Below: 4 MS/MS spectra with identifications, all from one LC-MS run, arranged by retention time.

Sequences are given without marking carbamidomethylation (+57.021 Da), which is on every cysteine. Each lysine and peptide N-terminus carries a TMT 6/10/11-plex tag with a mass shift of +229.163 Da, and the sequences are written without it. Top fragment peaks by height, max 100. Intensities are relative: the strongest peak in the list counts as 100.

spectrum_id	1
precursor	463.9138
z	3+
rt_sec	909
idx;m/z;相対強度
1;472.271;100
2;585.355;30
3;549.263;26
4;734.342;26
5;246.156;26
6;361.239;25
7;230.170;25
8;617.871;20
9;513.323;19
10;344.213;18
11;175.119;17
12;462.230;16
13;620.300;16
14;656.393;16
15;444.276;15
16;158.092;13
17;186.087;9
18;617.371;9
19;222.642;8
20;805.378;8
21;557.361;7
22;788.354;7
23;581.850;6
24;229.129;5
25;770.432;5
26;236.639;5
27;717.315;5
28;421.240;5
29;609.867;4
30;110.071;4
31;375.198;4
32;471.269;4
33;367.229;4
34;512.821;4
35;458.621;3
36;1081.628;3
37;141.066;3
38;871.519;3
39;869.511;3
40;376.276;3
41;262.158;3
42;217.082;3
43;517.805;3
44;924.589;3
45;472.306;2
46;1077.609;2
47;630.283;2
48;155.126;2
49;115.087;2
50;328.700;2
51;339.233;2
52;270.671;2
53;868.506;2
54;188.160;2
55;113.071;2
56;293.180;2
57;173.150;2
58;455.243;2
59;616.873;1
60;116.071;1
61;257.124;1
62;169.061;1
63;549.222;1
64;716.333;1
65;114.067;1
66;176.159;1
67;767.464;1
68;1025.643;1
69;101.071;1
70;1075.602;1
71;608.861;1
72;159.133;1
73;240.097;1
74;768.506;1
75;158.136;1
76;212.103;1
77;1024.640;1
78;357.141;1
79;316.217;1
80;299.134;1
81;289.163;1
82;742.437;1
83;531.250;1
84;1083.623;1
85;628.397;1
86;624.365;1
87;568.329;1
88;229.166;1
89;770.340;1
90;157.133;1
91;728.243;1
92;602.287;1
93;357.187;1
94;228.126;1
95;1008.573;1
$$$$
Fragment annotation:
101.071 imm Q
158.092 y1-NH3
175.119 y1
186.087 internal-AN
217.082 internal-SE
229.129 y2-NH3
230.170 intact tag
246.156 y2
257.124 internal-ANA
316.217 a1
344.213 b1
357.187 y3-H2O
375.198 y3
444.276 a2
455.243 b2-NH3
462.230 y4
472.271 b2
531.250 y5-H2O
549.263 y5
557.361 a3
568.329 b3-NH3
585.355 b3
602.287 y6-H2O
620.300 y6
628.397 a4
656.393 b4
716.333 y7-H2O
717.315 y7-NH3
734.342 y7
742.437 a5
770.432 b5
788.354 y8-NH3
805.378 y8
Assignment: NQLANASSEAR 99%
PTMs: only the fixed ones
Error: -1.1 ppm
Explained intensity: 67%
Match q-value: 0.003
From protein: superoxide dismutase (MnSOD, I6LKW8)
Residues whose order the peaks leave open: none

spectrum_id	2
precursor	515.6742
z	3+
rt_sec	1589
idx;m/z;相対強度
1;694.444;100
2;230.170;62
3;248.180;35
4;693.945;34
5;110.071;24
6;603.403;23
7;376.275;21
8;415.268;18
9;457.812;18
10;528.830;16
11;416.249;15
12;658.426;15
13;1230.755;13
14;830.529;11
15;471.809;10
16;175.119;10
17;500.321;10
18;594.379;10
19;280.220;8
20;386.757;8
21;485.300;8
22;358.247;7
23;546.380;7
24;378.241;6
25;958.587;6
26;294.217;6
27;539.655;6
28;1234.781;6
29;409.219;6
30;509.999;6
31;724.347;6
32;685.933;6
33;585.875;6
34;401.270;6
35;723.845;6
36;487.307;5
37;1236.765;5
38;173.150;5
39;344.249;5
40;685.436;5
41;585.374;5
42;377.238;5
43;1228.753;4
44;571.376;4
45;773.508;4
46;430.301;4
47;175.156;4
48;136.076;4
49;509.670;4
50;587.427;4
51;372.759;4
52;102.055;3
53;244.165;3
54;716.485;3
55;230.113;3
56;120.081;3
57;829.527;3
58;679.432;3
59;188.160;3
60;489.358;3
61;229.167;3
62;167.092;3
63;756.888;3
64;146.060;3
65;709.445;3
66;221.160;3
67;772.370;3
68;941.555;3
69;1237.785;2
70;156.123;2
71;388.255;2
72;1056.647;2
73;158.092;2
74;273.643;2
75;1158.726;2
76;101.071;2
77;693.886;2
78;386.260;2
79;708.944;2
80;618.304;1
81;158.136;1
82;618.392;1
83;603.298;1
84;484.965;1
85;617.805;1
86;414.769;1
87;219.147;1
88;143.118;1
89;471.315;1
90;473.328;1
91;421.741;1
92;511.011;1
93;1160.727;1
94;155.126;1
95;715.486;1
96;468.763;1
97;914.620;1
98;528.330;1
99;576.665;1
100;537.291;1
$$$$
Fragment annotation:
101.071 imm Q
230.170 intact tag
294.217 b1^2+
358.247 b2^2+
376.275 y1
378.241 b3-NH3^2+
386.757 b3^2+
415.268 b4^2+
471.809 b5^2+
489.358 y2
500.321 b6^2+
509.670 precursor-H2O^3+
509.999 precursor-NH3^3+
528.830 b7^2+
546.380 y3
585.374 b8^2+
585.875 b8^2+ iso1
587.427 b1
603.403 y4
715.486 b2
716.485 y5
773.508 y6
829.527 b4
830.529 y7
941.555 y8-NH3
958.587 y8
1056.647 b7
Assignment: KQGGLGGLK 98%
PTMs: only the fixed ones
Error: -0.7 ppm
Explained intensity: 36%
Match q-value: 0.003
From protein: thioredoxin-dependent peroxiredoxin (Prx3, A0A7G3S466)
Residues whose order the peaks leave open: none

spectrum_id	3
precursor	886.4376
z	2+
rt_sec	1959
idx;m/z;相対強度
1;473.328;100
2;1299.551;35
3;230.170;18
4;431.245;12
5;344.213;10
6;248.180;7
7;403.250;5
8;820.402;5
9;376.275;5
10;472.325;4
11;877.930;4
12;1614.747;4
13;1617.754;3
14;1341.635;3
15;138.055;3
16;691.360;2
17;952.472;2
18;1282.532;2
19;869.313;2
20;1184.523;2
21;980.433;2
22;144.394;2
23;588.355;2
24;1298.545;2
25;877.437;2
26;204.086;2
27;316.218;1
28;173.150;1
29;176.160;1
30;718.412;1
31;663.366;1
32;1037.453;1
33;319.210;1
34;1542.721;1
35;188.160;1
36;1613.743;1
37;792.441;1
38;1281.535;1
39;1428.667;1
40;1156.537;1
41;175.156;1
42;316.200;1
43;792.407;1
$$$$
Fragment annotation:
230.170 intact tag
316.218 a1
344.213 b1
376.275 y1
403.250 a2
431.245 b2
473.328 y2
588.355 y3
663.366 a4
691.360 b4
792.407 a5
792.441 y5
820.402 b5
877.437 precursor-H2O^2+
877.930 precursor-NH3^2+
952.472 y6
980.433 b6
1037.453 b7
1184.523 b8
1281.535 b9-H2O
1282.532 b9-NH3
1299.551 b9
1341.635 y9
1428.667 y10
Assignment: NSPYECGFDPK 99%
PTMs: only the fixed ones
Error: -2.6 ppm
Explained intensity: 85%
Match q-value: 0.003
From protein: NADH-ubiquinone oxidoreductase chain 3 (ND3, Q53E86)
Residues whose order the peaks leave open: P3-Y4

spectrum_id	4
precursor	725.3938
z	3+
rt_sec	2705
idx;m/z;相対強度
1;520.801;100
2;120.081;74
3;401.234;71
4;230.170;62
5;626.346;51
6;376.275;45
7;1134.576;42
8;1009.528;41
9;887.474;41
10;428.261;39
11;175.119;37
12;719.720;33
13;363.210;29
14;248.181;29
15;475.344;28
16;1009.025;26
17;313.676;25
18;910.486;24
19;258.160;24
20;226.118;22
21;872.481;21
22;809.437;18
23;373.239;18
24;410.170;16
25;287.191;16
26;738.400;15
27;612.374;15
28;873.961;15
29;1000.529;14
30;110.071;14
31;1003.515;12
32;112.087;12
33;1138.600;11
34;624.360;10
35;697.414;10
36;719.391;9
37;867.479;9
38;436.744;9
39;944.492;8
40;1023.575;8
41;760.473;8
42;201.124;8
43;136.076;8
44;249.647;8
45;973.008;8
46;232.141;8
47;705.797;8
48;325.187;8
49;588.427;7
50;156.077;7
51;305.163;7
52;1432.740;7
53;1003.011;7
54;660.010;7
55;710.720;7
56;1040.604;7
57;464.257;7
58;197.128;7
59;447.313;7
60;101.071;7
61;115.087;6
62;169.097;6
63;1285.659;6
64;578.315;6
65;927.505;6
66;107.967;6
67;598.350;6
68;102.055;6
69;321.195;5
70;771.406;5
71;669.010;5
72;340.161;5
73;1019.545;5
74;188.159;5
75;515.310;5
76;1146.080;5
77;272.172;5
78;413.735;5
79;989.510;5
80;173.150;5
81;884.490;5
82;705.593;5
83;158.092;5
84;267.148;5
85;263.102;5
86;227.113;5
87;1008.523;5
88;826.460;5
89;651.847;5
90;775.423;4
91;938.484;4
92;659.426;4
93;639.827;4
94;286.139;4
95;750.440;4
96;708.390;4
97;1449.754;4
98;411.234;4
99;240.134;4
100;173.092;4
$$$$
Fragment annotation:
101.071 imm Q
112.087 imm R-NH3
120.081 imm F
158.092 y1-NH3
173.092 internal-TA
175.119 y1
197.128 internal-PV
226.118 internal-PQ
230.170 intact tag
232.141 y2
263.102 internal-FD
287.191 b1
321.195 y6^2+
325.187 internal-PQV
340.161 internal-NPQ
373.239 a2
401.234 b2
410.170 internal-FFD
411.234 y4-NH3
413.735 y8^2+
428.261 y4
464.257 y9^2+
520.801 y10^2+
578.315 y11^2+
598.350 a4
624.360 y6-NH3
626.346 b4
651.847 y12^2+
708.390 b5-NH3
719.391 precursor-H2O^3+
719.720 precursor-NH3^3+
738.400 y7-NH3
809.437 y8-NH3
826.460 y8
872.481 b6
873.961 b14^2+
887.474 y16^2+
910.486 y9-NH3
927.505 y9
944.492 y17^2+
1000.529 b17^2+
1019.545 b7
1023.575 y10-NH3
1040.604 y10
1134.576 b8
1138.600 y11-NH3
1285.659 y12-NH3
1432.740 y13-NH3
1449.754 y13
Assignment: GNPQVFFDITANGRPVGR 99%
PTMs: only the fixed ones
Error: +0.0 ppm
Explained intensity: 63%
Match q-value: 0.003
From protein: Peptidyl-prolyl cis-trans isomerase (F5ANJ0)
Residues whose order the peaks leave open: P3-Q4, A11-N12, G13-R14, P15-V16

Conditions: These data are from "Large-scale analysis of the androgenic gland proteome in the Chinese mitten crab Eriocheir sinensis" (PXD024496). The sample was taken from Eriocheir sinensis. Recorded for this sample: material: androgenic gland. Proteins were subjected to digestion with trypsin. Instrument: Q Exactive HF; fragmentation: HCD.